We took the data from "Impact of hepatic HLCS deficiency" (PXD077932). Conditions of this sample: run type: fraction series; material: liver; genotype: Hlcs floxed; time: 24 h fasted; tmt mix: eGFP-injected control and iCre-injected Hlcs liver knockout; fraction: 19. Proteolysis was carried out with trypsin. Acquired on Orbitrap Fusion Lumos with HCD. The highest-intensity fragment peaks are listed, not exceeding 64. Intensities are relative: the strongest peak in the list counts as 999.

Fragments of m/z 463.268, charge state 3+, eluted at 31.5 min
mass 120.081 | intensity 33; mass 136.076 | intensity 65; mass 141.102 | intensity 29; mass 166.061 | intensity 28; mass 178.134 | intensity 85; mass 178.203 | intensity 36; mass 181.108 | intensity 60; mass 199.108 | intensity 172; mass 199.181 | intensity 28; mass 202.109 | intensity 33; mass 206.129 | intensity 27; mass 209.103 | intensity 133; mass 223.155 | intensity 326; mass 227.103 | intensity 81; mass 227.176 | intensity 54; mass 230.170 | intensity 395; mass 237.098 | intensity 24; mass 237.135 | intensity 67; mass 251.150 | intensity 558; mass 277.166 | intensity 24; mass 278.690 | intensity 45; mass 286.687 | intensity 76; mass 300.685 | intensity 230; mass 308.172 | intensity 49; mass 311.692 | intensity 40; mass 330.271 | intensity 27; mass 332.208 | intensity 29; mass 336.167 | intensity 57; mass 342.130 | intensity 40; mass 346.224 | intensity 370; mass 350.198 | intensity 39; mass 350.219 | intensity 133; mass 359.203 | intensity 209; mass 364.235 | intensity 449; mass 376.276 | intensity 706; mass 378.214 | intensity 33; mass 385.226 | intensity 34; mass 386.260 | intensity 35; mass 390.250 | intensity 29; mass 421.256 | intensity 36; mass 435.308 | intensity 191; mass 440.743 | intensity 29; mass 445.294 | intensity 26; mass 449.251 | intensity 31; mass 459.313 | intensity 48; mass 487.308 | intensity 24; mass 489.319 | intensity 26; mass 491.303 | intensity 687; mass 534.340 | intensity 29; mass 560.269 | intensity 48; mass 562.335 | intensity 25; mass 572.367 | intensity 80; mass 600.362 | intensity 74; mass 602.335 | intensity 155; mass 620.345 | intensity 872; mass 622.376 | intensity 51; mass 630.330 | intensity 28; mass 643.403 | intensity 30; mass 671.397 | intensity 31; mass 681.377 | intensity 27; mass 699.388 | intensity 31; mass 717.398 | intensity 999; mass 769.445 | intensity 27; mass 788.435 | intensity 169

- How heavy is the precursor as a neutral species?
  By the relation M = (m/z − 1.00728) × 3, M is 1386.782 Da.

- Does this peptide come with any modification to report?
  Yes. Modification list: a TMT 6/10/11-plex tag on K10.

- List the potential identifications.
  HLLVHAPEDK(tmt), probability 99%

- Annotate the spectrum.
  181.108: internal HA-28
199.108: internal PE-28
199.181: internal LL-28
209.103: internal HA
223.155: a2
227.103: internal PE
227.176: internal LL
230.170: intact tag
237.135: internal VH
251.150: b2
300.685: b5^2
308.172: internal VHA
342.130: internal PED
346.224: b3-18
350.198: y4-18^2
350.219: internal LVH
359.203: y4^2
364.235: b3
376.276: y1
421.256: internal LVHA
445.294: b4-18
449.251: b8^2
491.303: y2
572.367: a5
600.362: b5
602.335: y3-18
620.345: y3
643.403: a6
671.397: b6
699.388: y4-18
717.398: y4
788.435: y5

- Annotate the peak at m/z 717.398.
  For m/z 717.398, the assignment is y4: the last 4 residues (PEDK), charge 1+.